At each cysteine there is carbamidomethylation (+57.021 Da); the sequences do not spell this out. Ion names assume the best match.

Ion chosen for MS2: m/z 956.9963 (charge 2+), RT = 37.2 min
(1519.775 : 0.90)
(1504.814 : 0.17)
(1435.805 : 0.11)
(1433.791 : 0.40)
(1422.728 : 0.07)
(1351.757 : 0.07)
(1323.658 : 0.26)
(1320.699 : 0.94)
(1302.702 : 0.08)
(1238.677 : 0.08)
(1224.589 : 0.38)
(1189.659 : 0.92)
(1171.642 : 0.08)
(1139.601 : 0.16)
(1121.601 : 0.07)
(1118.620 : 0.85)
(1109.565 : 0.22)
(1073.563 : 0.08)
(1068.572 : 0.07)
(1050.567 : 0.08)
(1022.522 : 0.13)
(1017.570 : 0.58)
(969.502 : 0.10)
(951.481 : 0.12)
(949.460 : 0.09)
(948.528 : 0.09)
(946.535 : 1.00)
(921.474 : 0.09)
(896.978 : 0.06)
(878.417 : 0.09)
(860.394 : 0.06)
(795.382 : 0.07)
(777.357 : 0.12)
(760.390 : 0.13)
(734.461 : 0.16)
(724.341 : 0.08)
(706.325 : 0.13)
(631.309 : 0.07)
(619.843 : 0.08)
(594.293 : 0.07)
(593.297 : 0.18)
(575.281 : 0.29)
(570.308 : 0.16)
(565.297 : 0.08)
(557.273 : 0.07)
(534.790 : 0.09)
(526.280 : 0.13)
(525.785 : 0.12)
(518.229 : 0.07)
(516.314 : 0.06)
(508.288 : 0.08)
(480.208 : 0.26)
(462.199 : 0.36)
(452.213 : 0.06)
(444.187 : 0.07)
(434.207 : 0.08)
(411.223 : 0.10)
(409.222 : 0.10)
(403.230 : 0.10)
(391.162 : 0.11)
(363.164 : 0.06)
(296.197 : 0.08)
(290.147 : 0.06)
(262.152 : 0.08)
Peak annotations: 262.15 -> y2, 409.22 -> y3, 508.29 -> y4, 734.46 -> y6, 946.54 -> y8, 1017.57 -> y9, 1118.62 -> y10, 1189.66 -> y11, 1320.70 -> y12, 1433.79 -> y13, 1504.81 -> y14, 480.21 -> b5, 593.30 -> b6, 724.34 -> b7, 795.38 -> b8, 1171.64 -> y11-H2O, 1302.70 -> y12-H2O, 391.16 -> b4-H2O, 462.20 -> b5-H2O, 575.28 -> b6-H2O, 706.33 -> b7-H2O, 777.36 -> b8-H2O, 878.42 -> b9-H2O, 949.46 -> b10-H2O, 452.21 -> a5, 565.30 -> a6
What it could be:
#1 SGTYALMATAPDLLVFSR	99%
Error: +0.8 ppm
Explained intensity: 60%
Bond coverage: 11 of 17
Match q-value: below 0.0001
Neutral mass: 1911.978 Da
Residues the ladder does not order: S1-Y4, P11-D12, S17-R18

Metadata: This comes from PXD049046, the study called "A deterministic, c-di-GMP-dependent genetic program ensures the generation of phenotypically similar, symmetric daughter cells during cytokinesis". The material is from Myxococcus xanthus. Recorded for this sample: material: cells; treatment: biotin 100 µM and cephalexin 35 µg/ml; time: 4 h; medium: 1% CTT liquid medium; extract: streptavidin enrichment of biotinylated proteins, on-bead tryptic digest. The protease here was trypsin. Fragmentation was carried out by HCD, with Orbitrap Exploris 480 as the instrument.